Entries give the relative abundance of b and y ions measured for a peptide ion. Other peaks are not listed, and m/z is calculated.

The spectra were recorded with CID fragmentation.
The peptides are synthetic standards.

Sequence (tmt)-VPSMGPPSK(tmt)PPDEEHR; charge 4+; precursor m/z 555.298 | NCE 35
peak 175.119 I=1 = y1; peak 285.635 I=1 = y4²⁺; peak 312.178 I=2 = y2; peak 329.239 I=3 = b1;
peak 343.149 I=1 = y5²⁺; peak 391.675 I=1 = y6²⁺; peak 440.201 I=15 = y7²⁺; peak 441.220 I=8 = y3;
peak 441.900 I=2 = y9³⁺; peak 474.251 I=4 = y10³⁺; peak 506.602 I=100 = y11³⁺; peak 513.323 I=11 = b3;
peak 525.609 I=34 = y12³⁺; peak 569.289 I=3 = y13³⁺; peak 570.263 I=3 = y4; peak 598.300 I=1 = y14³⁺;
peak 618.830 I=3 = y8²⁺; peak 630.651 I=2 = y15³⁺; peak 644.364 I=17 = b4; peak 662.346 I=5 = y9²⁺;
peak 670.394 I=15 = b9²⁺; peak 682.024 I=3 = b15³⁺; peak 685.290 I=1 = y5; peak 701.385 I=50 = b5;
peak 710.873 I=89 = y10²⁺; peak 718.920 I=1 = b10²⁺; peak 759.399 I=25 = y11²⁺; peak 782.343 I=3 = y6;
peak 787.910 I=12 = y12²⁺; peak 824.960 I=1 = b12²⁺; peak 879.396 I=16 = y7

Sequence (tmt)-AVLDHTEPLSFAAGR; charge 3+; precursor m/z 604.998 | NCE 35
peak 303.178 I=1 = y3; peak 374.215 I=6 = y4; peak 383.226 I=20 = b5²⁺; peak 400.276 I=3 = b2;
peak 409.730 I=9 = y8²⁺; peak 433.750 I=26 = b6²⁺; peak 498.272 I=59 = b7²⁺; peak 513.360 I=2 = b3;
peak 521.283 I=6 = y5; peak 546.798 I=6 = b8²⁺; peak 593.304 I=77 = y11²⁺; peak 608.315 I=3 = y6;
peak 628.387 I=28 = b4; peak 646.856 I=1 = b10²⁺; peak 721.399 I=5 = y7; peak 755.909 I=3 = b12²⁺;
peak 765.446 I=8 = b5; peak 791.427 I=1 = b13²⁺; peak 818.452 I=100 = y8; peak 866.493 I=1 = b6;
peak 947.495 I=16 = y9; peak 995.536 I=5 = b7; peak 1048.542 I=8 = y10

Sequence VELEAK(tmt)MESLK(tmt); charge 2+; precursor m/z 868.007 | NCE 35
peak 376.276 I=17 = y1; peak 489.360 I=7 = y2; peak 515.794 I=10 = b7²⁺; peak 542.282 I=1 = b5;
peak 680.373 I=2 = b10²⁺; peak 753.952 I=15 = y9²⁺; peak 818.473 I=2 = y10²⁺; peak 836.475 I=100 = y5;
peak 1193.733 I=43 = y6; peak 1246.655 I=3 = b9; peak 1359.739 I=4 = b10; peak 1506.897 I=2 = y9

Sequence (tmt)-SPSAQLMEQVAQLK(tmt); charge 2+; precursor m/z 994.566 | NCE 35
peak 317.202 I=21 = b1; peak 376.276 I=74 = y1; peak 414.255 I=2 = b2; peak 489.360 I=50 = y2;
peak 501.287 I=11 = b3; peak 572.324 I=22 = b4; peak 588.336 I=2 = y8²⁺; peak 617.418 I=40 = y3;
peak 688.456 I=100 = y4; peak 700.383 I=64 = b5; peak 708.908 I=2 = y10²⁺; peak 744.426 I=2 = y11²⁺;
peak 787.524 I=47 = y5; peak 813.467 I=60 = b6; peak 836.469 I=24 = y13²⁺; peak 915.582 I=67 = y6;
peak 944.507 I=54 = b7; peak 1044.625 I=50 = y7; peak 1073.550 I=49 = b8; peak 1175.666 I=64 = y8;
peak 1201.608 I=49 = b9; peak 1288.750 I=50 = y9; peak 1300.677 I=60 = b10; peak 1371.714 I=42 = b11;
peak 1416.808 I=21 = y10; peak 1487.845 I=15 = y11; peak 1499.773 I=46 = b12; peak 1574.877 I=7 = y12;
peak 1612.857 I=45 = b13; peak 1671.930 I=83 = y13

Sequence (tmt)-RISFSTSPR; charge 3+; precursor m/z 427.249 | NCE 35
peak 136.589 I=1 = y2²⁺; peak 175.119 I=27 = y1; peak 180.106 I=2 = y3²⁺; peak 193.639 I=12 = b1²⁺;
peak 230.629 I=9 = y4²⁺; peak 250.181 I=4 = b2²⁺; peak 272.172 I=24 = y2; peak 274.145 I=3 = y5²⁺;
peak 293.697 I=13 = b3²⁺; peak 347.680 I=6 = y6²⁺; peak 359.204 I=41 = y3; peak 367.232 I=15 = b4²⁺;
peak 386.271 I=9 = b1; peak 391.196 I=6 = y7²⁺; peak 410.748 I=27 = b5²⁺; peak 447.738 I=13 = y8²⁺;
peak 460.251 I=59 = y4; peak 461.271 I=34 = b6²⁺; peak 499.355 I=5 = b2; peak 504.787 I=98 = b7²⁺;
peak 547.283 I=100 = y5; peak 553.314 I=30 = b8²⁺; peak 586.387 I=4 = b3; peak 694.352 I=13 = y6;
peak 781.384 I=7 = y7; peak 894.468 I=4 = y8

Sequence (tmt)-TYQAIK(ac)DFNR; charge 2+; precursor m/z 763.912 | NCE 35
peak 289.162 I=3 = y2; peak 331.218 I=14 = b1; peak 436.230 I=100 = y3; peak 494.281 I=12 = b2;
peak 517.275 I=2 = y8²⁺; peak 546.300 I=3 = b7²⁺; peak 551.257 I=12 = y4; peak 619.835 I=1 = b8²⁺;
peak 622.340 I=24 = b3; peak 676.856 I=2 = b9²⁺; peak 693.377 I=29 = b4; peak 721.363 I=17 = y5;
peak 806.461 I=31 = b5; peak 834.447 I=11 = y6; peak 905.484 I=14 = y7; peak 976.567 I=16 = b6;
peak 1033.542 I=8 = y8; peak 1091.593 I=60 = b7; peak 1196.606 I=8 = y9; peak 1238.662 I=2 = b8;
peak 1352.705 I=5 = b9

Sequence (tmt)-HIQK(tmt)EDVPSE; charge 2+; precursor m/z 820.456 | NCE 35
peak 332.145 I=2 = y3; peak 367.229 I=3 = b1; peak 431.214 I=1 = y4; peak 480.313 I=3 = b2;
peak 547.840 I=3 = b5²⁺; peak 605.353 I=100 = b6²⁺; peak 608.372 I=1 = b3; peak 654.887 I=42 = b7²⁺;
peak 703.414 I=3 = b8²⁺; peak 746.930 I=7 = b9²⁺; peak 1032.541 I=2 = y7; peak 1160.600 I=2 = y8;
peak 1209.699 I=5 = b6; peak 1273.684 I=3 = y9; peak 1308.768 I=5 = b7

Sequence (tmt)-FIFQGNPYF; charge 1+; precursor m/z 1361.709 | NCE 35
peak 490.323 I=12 = b2; peak 637.391 I=13 = b3; peak 765.450 I=23 = b4; peak 822.471 I=16 = b5;
peak 872.394 I=3 = y7; peak 936.514 I=100 = b6; peak 985.478 I=1 = y8; peak 1033.567 I=9 = b7;
peak 1196.630 I=34 = b8

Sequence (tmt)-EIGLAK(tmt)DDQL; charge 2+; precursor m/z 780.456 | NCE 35
peak 359.213 I=7 = b1; peak 472.297 I=4 = b2; peak 529.318 I=3 = b3; peak 535.852 I=6 = b6²⁺;
peak 544.811 I=2 = y8²⁺; peak 593.366 I=35 = b7²⁺; peak 642.402 I=5 = b4; peak 650.879 I=100 = b8²⁺;
peak 713.440 I=2 = b5; peak 714.909 I=5 = b9²⁺; peak 847.472 I=2 = y5; peak 918.509 I=3 = y6;
peak 1031.593 I=1 = y7; peak 1088.615 I=4 = y8; peak 1201.699 I=2 = y9